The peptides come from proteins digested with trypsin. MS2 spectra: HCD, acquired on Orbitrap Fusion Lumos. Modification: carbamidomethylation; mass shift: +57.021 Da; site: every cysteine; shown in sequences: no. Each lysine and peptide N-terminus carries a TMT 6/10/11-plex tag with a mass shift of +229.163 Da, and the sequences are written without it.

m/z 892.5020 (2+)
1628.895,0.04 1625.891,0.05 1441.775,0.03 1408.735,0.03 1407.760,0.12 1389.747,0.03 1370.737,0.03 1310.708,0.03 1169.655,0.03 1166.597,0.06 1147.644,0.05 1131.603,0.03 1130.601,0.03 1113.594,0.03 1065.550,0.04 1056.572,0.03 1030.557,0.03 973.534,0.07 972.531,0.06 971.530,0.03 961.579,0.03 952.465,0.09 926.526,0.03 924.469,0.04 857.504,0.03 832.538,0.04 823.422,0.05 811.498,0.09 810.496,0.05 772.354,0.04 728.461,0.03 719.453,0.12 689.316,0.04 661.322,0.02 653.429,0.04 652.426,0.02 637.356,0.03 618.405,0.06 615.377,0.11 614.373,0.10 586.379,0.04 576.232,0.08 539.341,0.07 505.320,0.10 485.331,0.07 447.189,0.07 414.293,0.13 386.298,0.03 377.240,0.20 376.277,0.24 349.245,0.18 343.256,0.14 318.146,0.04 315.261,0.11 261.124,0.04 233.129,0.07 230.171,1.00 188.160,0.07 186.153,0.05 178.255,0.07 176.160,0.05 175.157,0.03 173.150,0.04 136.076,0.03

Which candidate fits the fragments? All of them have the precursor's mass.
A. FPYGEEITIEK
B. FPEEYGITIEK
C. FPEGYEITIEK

Answer: A (FPYGEEITIEK). Ion types: b and y; matched: 16 for A, 12 for B and 14 for C.

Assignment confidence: 0.99
Assigned peaks:
376.277  y1
505.320  y2
618.405  y3
719.453  y4
832.538  y5
961.579  y6
1147.644  y8
1310.708  y9
1407.760  y10
377.240  b1
637.356  b3
823.422  b5
952.465  b6
1065.550  b7
1166.597  b8
1408.735  b10
1389.747  y10-H2O
349.245  a1
924.469  a6
318.146  int(PYG)
447.189  int(PYGE)
576.232  int(PYGEE)
689.316  int(PYGEEI)
136.076  Imm-Y
230.171  tag ion